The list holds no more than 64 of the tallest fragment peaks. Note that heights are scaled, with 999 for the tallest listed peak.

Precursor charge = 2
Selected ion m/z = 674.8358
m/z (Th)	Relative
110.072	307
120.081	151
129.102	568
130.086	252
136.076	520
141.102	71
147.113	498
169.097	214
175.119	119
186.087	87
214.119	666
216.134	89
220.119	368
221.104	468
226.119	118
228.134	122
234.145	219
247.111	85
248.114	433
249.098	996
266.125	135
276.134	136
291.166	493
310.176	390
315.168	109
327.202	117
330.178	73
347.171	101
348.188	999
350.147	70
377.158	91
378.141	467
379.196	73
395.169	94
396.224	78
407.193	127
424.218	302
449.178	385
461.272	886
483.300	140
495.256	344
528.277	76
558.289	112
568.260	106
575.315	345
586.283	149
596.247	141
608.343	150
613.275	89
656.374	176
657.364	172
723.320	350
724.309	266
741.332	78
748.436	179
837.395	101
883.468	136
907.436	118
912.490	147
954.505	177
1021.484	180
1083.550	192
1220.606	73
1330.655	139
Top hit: QHEAFQIANYK
Posterior probability: 0.99
Elemental formula: C61H89N17O18
Cleavages seen: 10 of 10
Measured neutral mass: 1347.657 Da
Assignments:
y1+ 147.11
y2+ 310.18
y3+ 424.22
y4+ 495.26
y5+ 608.34
y7+ 883.47
y8+ 954.51
y9+ 1083.55
y10+ 1220.61
b2+ 266.13
b3+ 395.17
b5+ 613.28
b6+ 741.33
y1-H2O+ 129.10
y1-NH3+ 130.09
y3-NH3+ 407.19
b2-H2O+ 248.11
b2-NH3+ 249.10
b3-H2O+ 377.16
b3-NH3+ 378.14
b4-NH3+ 449.18
b5-NH3+ 596.25
b6-H2O+ 723.32
b6-NH3+ 724.31
b7-NH3+ 837.40
b8-H2O+ 907.44
b9-H2O+ 1021.48
internal AN 186.09
internal FQ 276.13
internal AFQ 347.17
imm. H 110.07
imm. F 120.08
imm. Y 136.08

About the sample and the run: Organisms in this study: Spodoptera frugiperda and Trichoplusia ni. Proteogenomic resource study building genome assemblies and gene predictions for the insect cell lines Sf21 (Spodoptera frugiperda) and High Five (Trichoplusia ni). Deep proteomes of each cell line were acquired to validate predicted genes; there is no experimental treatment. Recorded for this sample: strain: Sf21; material: cells; extract: tryptic peptides, high pH reversed-phase prefractionated; method: MaxQuant Andromeda peak list, HCD FTMS. Digestion of the proteins employed trypsin. Note that fragments of known charge are reported as if singly charged.